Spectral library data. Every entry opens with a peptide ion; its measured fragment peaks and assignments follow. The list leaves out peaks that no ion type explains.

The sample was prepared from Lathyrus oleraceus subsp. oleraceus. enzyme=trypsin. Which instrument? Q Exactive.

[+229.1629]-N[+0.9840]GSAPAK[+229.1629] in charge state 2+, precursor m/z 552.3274
230.170 91 whole tag
317.202 3 a1
345.197 100 b1
376.275 33 y1
402.219 4 b2
447.316 2 y2
461.255 5 a3
489.251 15 b3
532.294 12 a4
543.320 5 precursor-H2O 2+
544.366 49 y3
560.288 17 b4
615.403 9 y4
700.384 3 a6
702.433 5 y5
728.378 5 b6
741.447 4 y6-H2O
759.457 58 y6
1103.647 75 precursor
Match probability: 99%